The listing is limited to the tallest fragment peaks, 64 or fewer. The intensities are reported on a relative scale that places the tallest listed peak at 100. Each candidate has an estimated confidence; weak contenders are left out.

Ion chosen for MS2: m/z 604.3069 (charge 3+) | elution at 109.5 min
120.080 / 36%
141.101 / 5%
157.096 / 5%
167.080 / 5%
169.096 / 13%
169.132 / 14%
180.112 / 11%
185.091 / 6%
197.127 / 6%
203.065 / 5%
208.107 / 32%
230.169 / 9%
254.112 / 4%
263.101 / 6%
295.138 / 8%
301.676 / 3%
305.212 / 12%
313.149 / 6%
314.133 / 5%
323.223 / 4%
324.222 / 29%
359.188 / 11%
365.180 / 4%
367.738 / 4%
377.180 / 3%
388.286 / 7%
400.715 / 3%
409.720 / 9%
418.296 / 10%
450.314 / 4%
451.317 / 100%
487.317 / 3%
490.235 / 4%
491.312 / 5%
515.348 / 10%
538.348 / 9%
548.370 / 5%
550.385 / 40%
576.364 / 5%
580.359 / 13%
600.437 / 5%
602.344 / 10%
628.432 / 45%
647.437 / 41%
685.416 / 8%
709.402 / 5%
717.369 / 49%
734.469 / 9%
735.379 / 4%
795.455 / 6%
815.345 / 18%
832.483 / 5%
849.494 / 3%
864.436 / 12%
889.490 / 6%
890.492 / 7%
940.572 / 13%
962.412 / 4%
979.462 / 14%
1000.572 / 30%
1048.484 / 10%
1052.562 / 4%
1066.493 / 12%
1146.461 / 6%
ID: [+304.2071]-LS[+79.9663]DDFDSPVK[+304.2071] [confident]
Mods: a TMTpro tag on the N-terminus, phosphorylation on S2 and a TMTpro tag on K10
Chemical formula: C65[13C]14H126N13[15N]4O28P
Mass error: -3.2 ppm
Backbone bonds with an ion: 7 of 9
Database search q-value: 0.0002
Measured neutral mass: 1809.899 Da
Order not fixed by the main ion series: S2-D4
Peaks accounted for: y1 451.317, y2 550.385, y3 647.437, y3^2 324.222, y4 734.469, y4^2 367.738, y5 849.494, b1 418.296, b4 815.345, b5 962.412, b2-98 487.317, b3-98 602.344, b4-98 717.369, b5-98 864.436, b6-98 979.462, b7-98 1066.493, b7-18 1146.461, SP-28 internal 157.096, SP-18 internal 167.080, PV-28 internal 169.132, SP internal 185.091, PV internal 197.127, DS internal 203.065, DF internal 263.101, immonium F 120.080, intact tag 305.212

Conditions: Sample details: fraction: 5. Digestion protease: trypsin. Frag. method: HCD.